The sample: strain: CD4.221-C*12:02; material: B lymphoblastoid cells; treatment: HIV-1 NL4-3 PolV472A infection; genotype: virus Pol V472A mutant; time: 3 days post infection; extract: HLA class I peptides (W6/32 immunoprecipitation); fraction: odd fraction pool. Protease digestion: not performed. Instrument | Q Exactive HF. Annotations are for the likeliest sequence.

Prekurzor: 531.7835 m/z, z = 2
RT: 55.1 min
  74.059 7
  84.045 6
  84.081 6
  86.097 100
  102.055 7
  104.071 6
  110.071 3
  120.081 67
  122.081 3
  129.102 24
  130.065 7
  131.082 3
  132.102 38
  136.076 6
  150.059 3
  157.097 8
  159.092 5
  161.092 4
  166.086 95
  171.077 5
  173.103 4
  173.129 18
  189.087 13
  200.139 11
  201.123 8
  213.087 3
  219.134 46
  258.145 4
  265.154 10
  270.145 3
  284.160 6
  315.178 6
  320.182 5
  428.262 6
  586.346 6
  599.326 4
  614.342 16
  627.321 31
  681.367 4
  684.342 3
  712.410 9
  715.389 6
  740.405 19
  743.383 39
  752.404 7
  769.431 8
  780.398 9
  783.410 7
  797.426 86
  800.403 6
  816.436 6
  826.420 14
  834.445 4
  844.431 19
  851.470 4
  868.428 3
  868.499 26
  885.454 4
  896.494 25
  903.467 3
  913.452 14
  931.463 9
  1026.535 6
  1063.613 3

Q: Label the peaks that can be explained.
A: 86.097 [imm(L/I)] | 219.134 [y2] | 743.383 [b6] | 132.102 [y1] | 844.431 [b7] | 614.342 [b5] | 913.452 [b8-H2O] | 826.420 [b7-H2O] | 931.463 [b8] | 201.123 [y2-H2O] | 74.059 [imm(T)] | 102.055 [imm(E)] | 715.389 [a6] | 84.045 [imm(E-H2O)] | 428.262 [b4] | 315.178 [b3] | 586.346 [a5] | 816.436 [a7] | 159.092 [imm(W)] | 320.182 [y3] | 131.082 [a2] | 903.467 [a8]

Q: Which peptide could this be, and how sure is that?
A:
1. SARLWETSI, high, 99%

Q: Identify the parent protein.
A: Disintegrin and metalloproteinase domain-containing protein 22 (ADAM22, Q9P0K1, Homo sapiens), residues 898 to 906.

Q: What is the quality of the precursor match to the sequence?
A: The calculated m/z equals 531.7826; accordingly, the error equals +1.8 ppm.